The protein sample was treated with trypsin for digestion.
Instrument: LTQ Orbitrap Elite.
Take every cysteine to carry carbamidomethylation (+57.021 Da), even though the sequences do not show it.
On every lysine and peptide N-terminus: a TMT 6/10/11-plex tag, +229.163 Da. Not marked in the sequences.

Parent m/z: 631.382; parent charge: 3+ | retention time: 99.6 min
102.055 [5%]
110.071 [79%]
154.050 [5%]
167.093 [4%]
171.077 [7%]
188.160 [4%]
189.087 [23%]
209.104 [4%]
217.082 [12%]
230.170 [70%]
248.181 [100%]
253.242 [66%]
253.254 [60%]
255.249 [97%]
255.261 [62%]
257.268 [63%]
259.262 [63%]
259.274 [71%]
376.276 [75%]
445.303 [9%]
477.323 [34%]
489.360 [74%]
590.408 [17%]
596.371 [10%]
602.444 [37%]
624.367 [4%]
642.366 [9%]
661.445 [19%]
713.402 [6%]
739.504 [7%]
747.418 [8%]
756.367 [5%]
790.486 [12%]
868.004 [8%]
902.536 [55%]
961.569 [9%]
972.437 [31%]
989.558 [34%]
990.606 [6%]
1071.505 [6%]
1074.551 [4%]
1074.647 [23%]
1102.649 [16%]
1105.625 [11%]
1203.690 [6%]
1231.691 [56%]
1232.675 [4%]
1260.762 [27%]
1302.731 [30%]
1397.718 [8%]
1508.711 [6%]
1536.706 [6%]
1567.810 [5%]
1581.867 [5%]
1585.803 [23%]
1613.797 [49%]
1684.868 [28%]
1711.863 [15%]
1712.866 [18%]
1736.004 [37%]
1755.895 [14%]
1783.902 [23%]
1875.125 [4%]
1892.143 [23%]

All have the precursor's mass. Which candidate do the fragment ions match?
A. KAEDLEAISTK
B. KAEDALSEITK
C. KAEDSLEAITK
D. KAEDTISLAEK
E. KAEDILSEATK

KAEDSLEAITK, listed as C. b and y ions matched to peaks: 5 for A, 7 for B, 12 for C, 5 for D and 5 for E.

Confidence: 99%
Fragment annotation:
376.276	y(1)
477.323	y(2)
590.408	y(3)
661.445	y(4)
790.486	y(5)
990.606	y(7)
1105.625	y(8)
902.536	b(4)
989.558	b(5)
1102.649	b(6)
1231.691	b(7)
1302.731	b(8)
961.569	a(5)
1203.690	a(7)
102.055	imm(E)
230.170	cleaved tag
Likely also present: SEEQQRVDVPSEVAHLIK (4+, m/z 631.36): y(2) 489.360, y(3) 602.444, y(4) 739.504, b(10) 1397.718, b(12) 1613.797, b(13) 1712.866, b(14) 1783.902